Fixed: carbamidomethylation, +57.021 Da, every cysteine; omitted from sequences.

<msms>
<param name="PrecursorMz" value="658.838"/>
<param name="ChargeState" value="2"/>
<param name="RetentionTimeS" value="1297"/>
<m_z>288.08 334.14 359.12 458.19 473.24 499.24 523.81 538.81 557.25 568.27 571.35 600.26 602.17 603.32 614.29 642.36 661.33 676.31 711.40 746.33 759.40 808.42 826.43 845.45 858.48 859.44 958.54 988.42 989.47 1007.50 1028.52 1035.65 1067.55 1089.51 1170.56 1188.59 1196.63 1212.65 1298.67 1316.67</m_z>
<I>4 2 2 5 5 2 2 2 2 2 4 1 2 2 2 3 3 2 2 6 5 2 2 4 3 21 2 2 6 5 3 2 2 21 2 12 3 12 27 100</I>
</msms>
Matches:
1) KVTELASDYYK	99%
Mods: none
Monoisotopic mass: 1315.6660 Da
Intensity explained: 63%
Bond coverage: 7 of 10
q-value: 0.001
Protein: Cytochrome c peroxidase (SAMN05444388_102589, A0A1M6WM85)
Protein's organism: Flavobacterium johnsoniae
Precursor neutral mass: 1315.661 Da
Termini: one end was not made by the enzyme
Stretches of unproven order: T3-E4, A6-D8
Fragment assignments: y3+ at 473.24; b5+ at 571.35; b7-H2O+ at 711.40; y6+ at 746.33; b8-H2O+ at 826.43; y7+ at 859.44; b9+ at 1007.50; y9+ at 1089.51; b10+ at 1170.56; y10+ at 1188.59; precursor+ at 1316.67

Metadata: The sample material stems from Flavobacterium johnsoniae. Membranes pelleted by ultracentrifugation, inner membrane solubilized with N-lauroylsarcosine; FASP trypsin digestion; nanoElute2 60 min gradient, C18 25 cm column; timsTOF Pro PASEF; PEAKS label-free quantification. Proteolysis: trypsin. Run on timsTOF Pro.